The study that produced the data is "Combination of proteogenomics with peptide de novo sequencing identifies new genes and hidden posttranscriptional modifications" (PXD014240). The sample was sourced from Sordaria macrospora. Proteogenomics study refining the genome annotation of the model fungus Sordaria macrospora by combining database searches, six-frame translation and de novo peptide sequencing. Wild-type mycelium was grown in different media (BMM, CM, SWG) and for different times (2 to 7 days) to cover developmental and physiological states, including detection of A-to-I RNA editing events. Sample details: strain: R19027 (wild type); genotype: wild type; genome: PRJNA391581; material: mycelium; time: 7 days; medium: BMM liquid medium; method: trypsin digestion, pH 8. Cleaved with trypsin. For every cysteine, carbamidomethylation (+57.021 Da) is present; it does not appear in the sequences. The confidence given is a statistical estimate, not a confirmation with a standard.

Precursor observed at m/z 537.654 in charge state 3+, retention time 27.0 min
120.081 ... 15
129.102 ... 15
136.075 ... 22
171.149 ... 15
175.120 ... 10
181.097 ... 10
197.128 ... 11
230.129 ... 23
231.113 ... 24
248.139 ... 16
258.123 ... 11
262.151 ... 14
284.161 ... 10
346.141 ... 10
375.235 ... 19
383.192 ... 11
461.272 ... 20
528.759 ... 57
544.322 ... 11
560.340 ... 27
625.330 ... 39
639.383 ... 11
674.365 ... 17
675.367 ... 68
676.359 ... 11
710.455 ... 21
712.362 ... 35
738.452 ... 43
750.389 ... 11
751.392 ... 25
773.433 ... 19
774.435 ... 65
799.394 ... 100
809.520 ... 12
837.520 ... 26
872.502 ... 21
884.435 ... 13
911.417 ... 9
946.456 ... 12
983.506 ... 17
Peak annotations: y4 461.272, y5 560.340, y6 675.367, y7 774.435, b2^2 129.102, b6 639.383, b7 738.452, b8 837.520, a7 710.455, a8 809.520, int. VPEG 383.192
Peptide: KKVPEGVVVDVSQVK
Certainty: firm, 99%
Elemental formula: C72H127N19O22
Calculated mass: 1609.9403 Da
Cleavages seen: 7 of 14
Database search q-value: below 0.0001
Precursor neutral mass: 1609.940 Da